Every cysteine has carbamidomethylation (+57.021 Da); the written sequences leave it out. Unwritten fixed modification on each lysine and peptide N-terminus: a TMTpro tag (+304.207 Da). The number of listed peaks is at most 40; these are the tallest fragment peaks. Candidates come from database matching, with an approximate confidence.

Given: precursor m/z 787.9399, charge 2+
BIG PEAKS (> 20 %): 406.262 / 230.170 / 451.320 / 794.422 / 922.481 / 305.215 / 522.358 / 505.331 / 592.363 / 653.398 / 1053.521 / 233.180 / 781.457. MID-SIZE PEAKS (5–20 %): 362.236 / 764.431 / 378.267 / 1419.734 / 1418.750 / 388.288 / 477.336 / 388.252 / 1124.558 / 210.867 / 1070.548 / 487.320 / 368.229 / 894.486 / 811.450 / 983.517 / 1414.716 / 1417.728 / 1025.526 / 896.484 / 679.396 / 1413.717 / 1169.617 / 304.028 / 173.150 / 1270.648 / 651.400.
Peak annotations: 305.215 cleaved tag, 378.267 a1, 406.262 b1, 451.320 y1, 477.336 a2, 487.320 b2-H2O, 505.331 b2, 522.358 y2, 592.363 b3, 651.400 a4, 653.398 y3, 679.396 b4, 764.431 y4-NH3, 781.457 y4, 794.422 b5, 894.486 a6, 896.484 y5, 922.481 b6, 983.517 y6, 1025.526 a7, 1053.521 b7, 1070.548 y7, 1124.558 b8, 1169.617 y8
Best candidate: TVSSDQMAK, very high, 99%
Precursor error: +1.4 ppm
Share of listed intensity explained: 72%
Cleavages seen: 8 of 8
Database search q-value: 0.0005
Precursor neutral mass: 1573.865 Da
Peptide ends: one end was not made by the enzyme
Residues whose order the peaks leave open: none

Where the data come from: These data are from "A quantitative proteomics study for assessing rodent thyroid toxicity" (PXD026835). The sample originates from Rattus norvegicus. Experimental condition: strain: Wistar (RjHan:WI), male; material: liver; fraction: 1. The proteins underwent trypsin digestion. The instrument was Q Exactive HF, and the fragmentation method was HCD.